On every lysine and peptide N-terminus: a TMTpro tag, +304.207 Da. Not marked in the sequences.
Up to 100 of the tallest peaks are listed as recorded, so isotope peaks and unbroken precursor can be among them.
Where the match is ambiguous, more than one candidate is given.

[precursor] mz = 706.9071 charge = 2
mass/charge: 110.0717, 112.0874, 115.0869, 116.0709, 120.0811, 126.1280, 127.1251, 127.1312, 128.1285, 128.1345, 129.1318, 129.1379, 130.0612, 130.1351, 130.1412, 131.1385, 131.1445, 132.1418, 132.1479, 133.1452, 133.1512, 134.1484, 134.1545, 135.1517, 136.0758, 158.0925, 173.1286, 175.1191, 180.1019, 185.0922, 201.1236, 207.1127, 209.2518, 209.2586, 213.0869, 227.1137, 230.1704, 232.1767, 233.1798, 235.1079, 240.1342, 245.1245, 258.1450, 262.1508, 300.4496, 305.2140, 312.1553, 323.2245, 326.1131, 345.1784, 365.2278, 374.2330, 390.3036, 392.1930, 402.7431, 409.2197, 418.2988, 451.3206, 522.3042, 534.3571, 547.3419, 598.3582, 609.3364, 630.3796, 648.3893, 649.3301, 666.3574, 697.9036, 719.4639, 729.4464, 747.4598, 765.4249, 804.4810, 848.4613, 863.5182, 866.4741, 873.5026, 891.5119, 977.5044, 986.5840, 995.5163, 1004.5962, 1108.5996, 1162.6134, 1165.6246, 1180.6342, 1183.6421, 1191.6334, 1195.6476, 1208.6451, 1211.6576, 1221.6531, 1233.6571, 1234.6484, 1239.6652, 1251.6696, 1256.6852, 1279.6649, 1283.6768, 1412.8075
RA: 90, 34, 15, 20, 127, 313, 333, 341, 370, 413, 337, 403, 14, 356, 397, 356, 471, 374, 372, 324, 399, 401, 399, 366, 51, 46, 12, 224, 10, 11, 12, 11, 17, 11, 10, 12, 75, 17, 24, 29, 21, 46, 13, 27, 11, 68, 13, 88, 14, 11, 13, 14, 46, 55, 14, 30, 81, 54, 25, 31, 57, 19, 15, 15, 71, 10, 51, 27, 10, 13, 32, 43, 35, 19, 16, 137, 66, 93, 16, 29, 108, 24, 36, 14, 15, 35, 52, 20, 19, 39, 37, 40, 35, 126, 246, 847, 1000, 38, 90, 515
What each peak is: 175.1191 [y1], 262.1508 [y2], 409.2197 [y3], 522.3042 [y4], 609.3364 [y5], 666.3574 [y6], 765.4249 [y7], 866.4741 [y8], 995.5163 [y9], 418.2988 [b1], 547.3419 [b2], 648.3893 [b3], 747.4598 [b4], 804.4810 [b5], 891.5119 [b6], 1004.5962 [b7], 158.0925 [y1-NH3], 245.1245 [y2-NH3], 392.1930 [y3-NH3], 649.3301 [y6-NH3], 848.4613 [y8-H2O], 977.5044 [y9-H2O], 630.3796 [b3-H2O], 729.4464 [b4-H2O], 873.5026 [b6-H2O], 986.5840 [b7-H2O], 390.3036 [a1], 719.4639 [a4], 863.5182 [a6], 697.9036 [precursor-H2O++], 1412.8075 [precursor], 240.1342 [internal TVG-H2O], 258.1450 [internal TVG], 345.1784 [internal TVGS], 112.0874 [imm. R-NH3], 120.0811 [imm. F], 305.2140 [cleaved tag], 126.1280 [tag reporter], 127.1251 [tag reporter], 127.1312 [tag reporter], 128.1285 [tag reporter], 128.1345 [tag reporter], 129.1318 [tag reporter], 129.1379 [tag reporter], 130.1351 [tag reporter], 130.1412 [tag reporter], 131.1385 [tag reporter], 131.1445 [tag reporter], 132.1418 [tag reporter], 132.1479 [tag reporter], 133.1452 [tag reporter], 133.1512 [tag reporter], 134.1484 [tag reporter], 134.1545 [tag reporter], 135.1517 [tag reporter]
Putative IDs: {"LETVGSIFSR": "secure, 99%"}
Monoisotopic mass: 1411.7996 Da | Precursor mass error: +0.1 ppm | Bond coverage: 9 of 9 | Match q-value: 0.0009 | Taxon: Homo sapiens | Observed mass: 1411.800 Da | Stretches of unproven order: none

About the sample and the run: Organism(s): Homo sapiens. Proteins were proteolysed with trypsin. Recorded on Q Exactive HF-X. Fragments with a clear isotope pattern were recalculated as singly charged ions.